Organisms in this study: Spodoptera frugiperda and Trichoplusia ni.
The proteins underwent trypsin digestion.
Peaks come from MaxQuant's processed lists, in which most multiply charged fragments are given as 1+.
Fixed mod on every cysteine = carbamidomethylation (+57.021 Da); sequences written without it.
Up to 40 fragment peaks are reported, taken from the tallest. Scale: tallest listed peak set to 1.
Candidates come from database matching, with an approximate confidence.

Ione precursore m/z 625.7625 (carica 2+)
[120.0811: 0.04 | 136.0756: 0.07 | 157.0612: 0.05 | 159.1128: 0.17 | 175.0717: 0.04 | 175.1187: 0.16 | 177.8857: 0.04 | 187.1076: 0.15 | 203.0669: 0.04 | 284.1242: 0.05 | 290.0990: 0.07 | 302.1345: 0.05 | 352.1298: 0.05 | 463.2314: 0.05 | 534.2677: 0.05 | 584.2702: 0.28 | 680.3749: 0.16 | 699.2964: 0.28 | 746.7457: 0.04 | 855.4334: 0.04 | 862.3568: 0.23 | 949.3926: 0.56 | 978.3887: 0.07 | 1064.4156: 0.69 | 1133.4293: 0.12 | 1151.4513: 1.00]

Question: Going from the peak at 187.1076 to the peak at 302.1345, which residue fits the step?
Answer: Between the peaks lies a gap of 115.0269, matching asparagine (N) with deamidation, for which the residue mass is 115.0269.

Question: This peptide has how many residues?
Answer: It has 10 residues.

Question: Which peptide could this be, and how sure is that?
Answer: {"VSN(deam)SYDMFMR": 0.99}

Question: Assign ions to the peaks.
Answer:
- 175.1187: y1
- 584.2702: y4
- 699.2964: y5
- 862.3568: y6
- 949.3926: y7
- 1064.4156: y8
- 1151.4513: y9
- 187.1076: b2
- 302.1345: b3
- 1133.4293: y9-H2O
- 284.1242: b3-H2O
- 159.1128: a2
- 175.0717: internal SN(deam)-CO
- 203.0669: internal SN(deam)
- 290.0990: internal SN(deam)S
- 120.0811: F immonium
- 136.0756: Y immonium

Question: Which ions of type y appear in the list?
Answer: y1, y4, y5, y6, y7, y8 and y9.

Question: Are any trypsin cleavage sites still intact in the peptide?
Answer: None.

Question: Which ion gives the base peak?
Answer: m/z 1151.4513: y9, the last 9 residues (SNSYDMFMR), charge 1+.

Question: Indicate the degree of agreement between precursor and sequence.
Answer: Calculation gives m/z 625.7626, hence an error of -0.2 ppm.